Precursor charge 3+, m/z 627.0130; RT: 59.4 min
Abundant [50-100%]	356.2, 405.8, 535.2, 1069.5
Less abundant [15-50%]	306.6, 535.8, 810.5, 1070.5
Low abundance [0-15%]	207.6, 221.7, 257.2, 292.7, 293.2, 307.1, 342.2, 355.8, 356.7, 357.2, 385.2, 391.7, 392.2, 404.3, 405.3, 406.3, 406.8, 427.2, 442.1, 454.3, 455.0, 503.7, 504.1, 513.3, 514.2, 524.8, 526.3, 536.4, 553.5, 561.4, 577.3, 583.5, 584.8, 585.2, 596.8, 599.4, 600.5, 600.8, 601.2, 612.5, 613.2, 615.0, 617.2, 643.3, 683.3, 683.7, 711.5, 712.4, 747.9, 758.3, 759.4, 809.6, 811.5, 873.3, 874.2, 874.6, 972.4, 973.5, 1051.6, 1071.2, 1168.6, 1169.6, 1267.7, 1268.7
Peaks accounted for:
ion	m/z
b1(2+)	221.7
b2(2+)	257.2
b3(2+)	306.6
b4(2+)	356.2
y3	385.2
b5(2+)	405.8
b1	442.1
b6(2+)	454.3
b7(2+)	503.7
b2	513.3
y9(2+)	535.2
b8(2+)	561.4
y10(2+)	584.8
b3	612.5
y5	643.3
b4	711.5
b4 M+1	712.4
b11(2+)	747.9
y6	758.3
y6 M+1	759.4
b5	810.5
b5 M+1	811.5
y7	873.3
y7 M+1	874.2
y8	972.4
y8 M+1	973.5
y9	1069.5
y9 M+1	1070.5
y10	1168.6
y10 M+1	1169.6
y11	1267.7
y11 M+1	1268.7
Best candidate: (tmtpro)-HAVVVPVDDEEPLR
Match confidence: 99%
Chemical formula: C77[13C]7H136N20[15N]2O26 | Calculated monoisotopic mass: 1878.0172 Da | Precursor error: +0.0 ppm | Explained intensity: 77% | Backbone bonds with an ion: 10 of 13 | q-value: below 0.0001 | Species: Streptomyces formicae | Measured neutral mass: 1878.017 Da | Residues the ladder does not order: P12-R14

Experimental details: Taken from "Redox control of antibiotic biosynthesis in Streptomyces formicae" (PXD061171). Derived from Streptomyces formicae. Experimental condition: material: whole-cell biomass; medium: SFM agar; time: 5 days growth. For digestion, trypsin was used. Acquisition details: instrument Orbitrap Eclipse, fragmentation CID. The fragment scans are low resolution (about ±0.5 m/z).